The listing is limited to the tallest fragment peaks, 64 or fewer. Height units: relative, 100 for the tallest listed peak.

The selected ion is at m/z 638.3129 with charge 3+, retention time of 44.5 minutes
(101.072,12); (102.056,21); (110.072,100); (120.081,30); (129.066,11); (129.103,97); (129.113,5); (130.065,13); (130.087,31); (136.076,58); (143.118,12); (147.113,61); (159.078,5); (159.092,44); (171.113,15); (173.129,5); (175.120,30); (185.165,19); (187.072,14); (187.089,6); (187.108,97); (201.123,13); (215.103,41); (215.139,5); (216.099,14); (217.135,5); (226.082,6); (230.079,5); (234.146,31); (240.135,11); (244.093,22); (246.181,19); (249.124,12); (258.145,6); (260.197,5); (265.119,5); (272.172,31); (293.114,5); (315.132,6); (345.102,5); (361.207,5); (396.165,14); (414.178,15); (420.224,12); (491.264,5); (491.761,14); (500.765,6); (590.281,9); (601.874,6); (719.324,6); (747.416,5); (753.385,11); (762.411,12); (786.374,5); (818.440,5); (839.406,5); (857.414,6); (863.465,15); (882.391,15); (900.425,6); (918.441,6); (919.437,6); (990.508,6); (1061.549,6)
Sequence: LGLM(ox)RDDTIYENDDVK
Confidence: very strong, 99%
Mods: oxidation on M4; Formula: C80H129N21O31S; Precursor mass error: +14.9 ppm; Intensity explained: 33%; Bond coverage: 9 of 15; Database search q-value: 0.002; Measured neutral mass: 1911.917 Da
Annotation:
ion	m/z
E immonium	102.056
y1-H2O	129.103
R immonium	129.113
y1-NH3	130.087
Y immonium	136.076
a2	143.118
y1	147.113
b2	171.113
y2	246.181
y3	361.207
y5	590.281
y6	719.324
y7	882.391
y15++	900.425
b8	918.441
b8 isotope	919.437
Further peaks fit a co-eluting peptide: EFHTTGLAWSK [z=2] - y2 234.146, b3 414.178, y3 420.224, y4 491.264, b8 857.414, y8 863.465

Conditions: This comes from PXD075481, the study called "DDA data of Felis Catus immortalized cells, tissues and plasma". Sample species: Felis catus. Conditions of this sample: material: brain tissue; health: healthy. Proteins were proteolysed with trypsin. The peptide ions were fragmented by HCD; the mass spectrometer was Q Exactive HF.